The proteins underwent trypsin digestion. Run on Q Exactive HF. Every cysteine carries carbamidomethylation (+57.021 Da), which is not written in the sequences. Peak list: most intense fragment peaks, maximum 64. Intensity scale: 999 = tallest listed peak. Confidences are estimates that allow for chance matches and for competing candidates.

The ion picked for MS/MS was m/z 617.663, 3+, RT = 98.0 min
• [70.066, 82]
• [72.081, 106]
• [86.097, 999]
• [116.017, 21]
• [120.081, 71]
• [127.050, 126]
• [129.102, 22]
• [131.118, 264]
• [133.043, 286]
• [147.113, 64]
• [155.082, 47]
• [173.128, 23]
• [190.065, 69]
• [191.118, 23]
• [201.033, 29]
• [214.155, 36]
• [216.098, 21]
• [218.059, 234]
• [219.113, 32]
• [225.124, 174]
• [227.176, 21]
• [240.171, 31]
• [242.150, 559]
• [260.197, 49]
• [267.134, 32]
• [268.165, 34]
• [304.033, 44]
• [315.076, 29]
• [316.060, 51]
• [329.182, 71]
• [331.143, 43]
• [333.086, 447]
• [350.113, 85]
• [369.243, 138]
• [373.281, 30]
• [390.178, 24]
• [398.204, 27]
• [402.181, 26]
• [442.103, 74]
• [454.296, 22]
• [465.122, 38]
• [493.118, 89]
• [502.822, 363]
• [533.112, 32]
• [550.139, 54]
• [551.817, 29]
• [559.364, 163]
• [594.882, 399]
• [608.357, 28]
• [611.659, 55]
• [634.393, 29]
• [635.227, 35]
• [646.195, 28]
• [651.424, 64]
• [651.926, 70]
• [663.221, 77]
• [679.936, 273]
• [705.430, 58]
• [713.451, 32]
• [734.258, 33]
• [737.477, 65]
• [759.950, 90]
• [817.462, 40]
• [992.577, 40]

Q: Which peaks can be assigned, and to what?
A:
737.477	y6
369.243	y6^2
454.296	y8^2
502.822	y9^2
559.364	y10^2
594.882	y11^2
651.424	y12^2
679.936	y13^2
759.950	y14^2
817.462	y15^2
218.059	b2
333.086	b3
493.118	b4
550.139	b5
663.221	b6
734.258	b7
315.076	b3-H2O
133.043	a1
190.065	a2
465.122	a4
635.227	a6
611.659	precursor-H2O^3
155.082	int. PG
242.150	int. GLA
268.165	int. LPG
331.143	int. CGL
402.181	int. CGLA
70.066	imm P
72.081	imm V
86.097	imm L/I
651.926	y12^2+i

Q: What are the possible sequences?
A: CGDCGLALPGIPVLRPR - secure, 99%

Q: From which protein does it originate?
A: Large ribosomal subunit protein eL34 (CNAG_00821, J9VF52), residues 44 to 60.